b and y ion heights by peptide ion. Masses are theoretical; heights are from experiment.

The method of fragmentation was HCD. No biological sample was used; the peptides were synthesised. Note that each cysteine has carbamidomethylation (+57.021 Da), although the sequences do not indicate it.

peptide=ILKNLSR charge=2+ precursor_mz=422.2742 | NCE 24
BEGIN PEAKS
1. {175.119, 29} (y1)
2. {227.175, 220} (b2)
3. {262.151, 37} (y2)
4. {309.190, 616} (y5++)
5. {355.270, 10} (b3)
6. {365.732, 500} (y6++)
7. {375.235, 63} (y3)
8. {469.313, 23} (b4)
9. {489.278, 470} (y4)
10. {582.397, 11} (b5)
11. {617.373, 999} (y5)
12. {669.429, 7} (b6)
13. {730.457, 236} (y6)
END PEAKS

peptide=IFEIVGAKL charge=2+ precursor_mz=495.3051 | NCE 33
BEGIN PEAKS
1. {132.102, 84} (y1)
2. {260.197, 501} (y2)
3. {261.160, 650} (b2)
4. {331.234, 120} (y3)
5. {388.255, 608} (y4)
6. {390.202, 555} (b3)
7. {438.763, 33} (y8++)
8. {487.324, 666} (y5)
9. {503.286, 28} (b4)
10. {600.408, 444} (y6)
11. {729.451, 999} (y7)
12. {858.508, 47} (b8)
13. {876.519, 781} (y8)
END PEAKS

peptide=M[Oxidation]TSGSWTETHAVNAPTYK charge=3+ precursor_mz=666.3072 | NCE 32
BEGIN PEAKS
1. {147.113, 135} (y1)
2. {249.090, 186} (b2)
3. {310.176, 66} (y2)
4. {500.764, 74} (y9++)
5. {508.277, 126} (y4)
6. {551.288, 72} (y10++)
7. {579.314, 25} (y5)
8. {666.333, 999} (y12++)
9. {693.357, 80} (y6)
10. {759.373, 118} (y13++)
11. {792.425, 111} (y7)
12. {802.889, 78} (y14++)
13. {831.400, 112} (y15++)
14. {863.462, 170} (y8)
15. {874.916, 237} (y16++)
16. {925.439, 30} (y17++)
17. {1000.521, 88} (y9)
18. {1101.569, 55} (y10)
19. {1230.611, 34} (y11)
20. {1331.659, 28} (y12)
END PEAKS